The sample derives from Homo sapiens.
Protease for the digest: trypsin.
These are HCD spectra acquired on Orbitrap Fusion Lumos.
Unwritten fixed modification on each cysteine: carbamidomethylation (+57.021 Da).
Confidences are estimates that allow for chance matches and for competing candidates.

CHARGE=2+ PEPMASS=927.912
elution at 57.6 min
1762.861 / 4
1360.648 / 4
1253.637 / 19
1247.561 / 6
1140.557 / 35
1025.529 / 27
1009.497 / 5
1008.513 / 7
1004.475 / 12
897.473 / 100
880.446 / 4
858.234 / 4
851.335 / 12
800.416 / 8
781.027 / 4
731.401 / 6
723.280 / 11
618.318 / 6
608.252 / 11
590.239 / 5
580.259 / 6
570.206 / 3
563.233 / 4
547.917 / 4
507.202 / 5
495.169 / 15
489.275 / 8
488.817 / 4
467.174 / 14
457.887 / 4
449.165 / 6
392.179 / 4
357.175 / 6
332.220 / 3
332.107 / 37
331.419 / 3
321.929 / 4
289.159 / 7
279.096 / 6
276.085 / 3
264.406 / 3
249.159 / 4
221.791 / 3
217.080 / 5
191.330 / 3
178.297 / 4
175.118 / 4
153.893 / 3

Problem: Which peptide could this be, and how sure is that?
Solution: TDDYLDQP(ox)CLETVNR [90%]

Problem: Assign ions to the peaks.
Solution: 175.118 -> y(1)+ | 217.080 -> b(2)+ | 289.159 -> y(2)+ | 332.107 -> b(3)+ | 357.175 -> int. LDQ | 392.179 -> int. DYL | 467.174 -> a(4)+ | 489.275 -> y(4)+ | 495.169 -> b(4)+ | 507.202 -> int. DDYL | 580.259 -> a(5)+ | 590.239 -> b(5)-H2O+ | 608.252 -> b(5)+ | 618.318 -> y(5)+ | 723.280 -> b(6)+ | 731.401 -> y(6)+ | 851.335 -> b(7)+ | 1004.475 -> y(8)+ | 1247.561 -> y(10)+ | 1360.648 -> y(11)+

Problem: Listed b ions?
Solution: b2, b3, b4, b5, b6 and b7.

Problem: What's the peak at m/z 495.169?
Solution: The signal at m/z 495.169 corresponds to b(4)+, namely the first 4 residues (TDDY), charge 1+.